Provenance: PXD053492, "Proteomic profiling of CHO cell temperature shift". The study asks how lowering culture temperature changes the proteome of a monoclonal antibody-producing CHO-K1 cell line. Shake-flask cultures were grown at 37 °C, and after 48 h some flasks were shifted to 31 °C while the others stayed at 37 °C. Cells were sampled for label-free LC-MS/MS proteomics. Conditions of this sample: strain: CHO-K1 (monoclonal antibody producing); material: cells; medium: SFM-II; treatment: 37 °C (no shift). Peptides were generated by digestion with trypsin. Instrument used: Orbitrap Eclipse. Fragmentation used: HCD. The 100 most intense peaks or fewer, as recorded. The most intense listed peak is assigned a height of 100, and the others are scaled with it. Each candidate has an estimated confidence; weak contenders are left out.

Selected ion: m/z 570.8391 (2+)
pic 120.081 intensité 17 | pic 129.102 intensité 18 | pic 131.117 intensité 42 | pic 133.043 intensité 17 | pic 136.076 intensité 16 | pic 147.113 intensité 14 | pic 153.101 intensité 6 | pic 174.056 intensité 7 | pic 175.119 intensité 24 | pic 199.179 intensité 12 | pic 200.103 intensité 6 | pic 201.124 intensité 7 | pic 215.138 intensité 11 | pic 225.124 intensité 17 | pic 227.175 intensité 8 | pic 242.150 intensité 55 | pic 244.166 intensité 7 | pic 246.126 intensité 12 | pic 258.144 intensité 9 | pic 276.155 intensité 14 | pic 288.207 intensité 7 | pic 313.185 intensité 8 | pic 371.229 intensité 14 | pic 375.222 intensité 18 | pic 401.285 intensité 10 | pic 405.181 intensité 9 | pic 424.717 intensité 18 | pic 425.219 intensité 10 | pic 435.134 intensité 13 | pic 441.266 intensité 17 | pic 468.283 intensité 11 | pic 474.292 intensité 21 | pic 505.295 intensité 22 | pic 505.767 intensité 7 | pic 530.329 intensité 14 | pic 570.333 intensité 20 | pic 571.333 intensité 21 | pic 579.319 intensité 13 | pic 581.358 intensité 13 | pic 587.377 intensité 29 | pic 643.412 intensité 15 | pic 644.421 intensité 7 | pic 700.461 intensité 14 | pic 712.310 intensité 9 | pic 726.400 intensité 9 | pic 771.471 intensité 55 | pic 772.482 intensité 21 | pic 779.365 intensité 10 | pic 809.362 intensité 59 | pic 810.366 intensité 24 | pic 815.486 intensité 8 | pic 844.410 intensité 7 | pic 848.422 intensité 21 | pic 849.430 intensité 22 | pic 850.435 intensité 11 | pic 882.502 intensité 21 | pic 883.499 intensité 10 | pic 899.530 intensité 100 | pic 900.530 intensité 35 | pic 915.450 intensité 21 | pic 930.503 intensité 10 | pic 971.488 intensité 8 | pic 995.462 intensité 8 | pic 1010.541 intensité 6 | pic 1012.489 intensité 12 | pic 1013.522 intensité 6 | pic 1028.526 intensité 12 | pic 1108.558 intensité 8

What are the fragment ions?
175.119 y(1) | 401.285 y(3) | 530.329 y(4) | 643.412 y(5) | 771.471 y(7) | 899.530 y(8) | 242.150 b(2) | 882.502 y(8)-NH3 | 441.266 y(8)-H2O++ | 505.295 y(9)-H2O++ | 225.124 b(2)-NH3 | 644.421 y(5) 13C | 772.482 y(7) 13C | 883.499 y(8)-NH3 13C | 900.530 y(8) 13C

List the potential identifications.
LQQGALELLR
Conf.: 99%
Not ruled out: none in contention
Probable co-eluting peptide: KLEPISNDDLLVVEK [z=3] - 147.113 y(1) | 276.155 y(2) | 371.229 b(3) | 375.222 y(3) | 468.283 b(4) | 474.292 y(4) | 587.377 y(5) | 700.461 y(6) | 815.486 y(7) | 1012.489 b(9)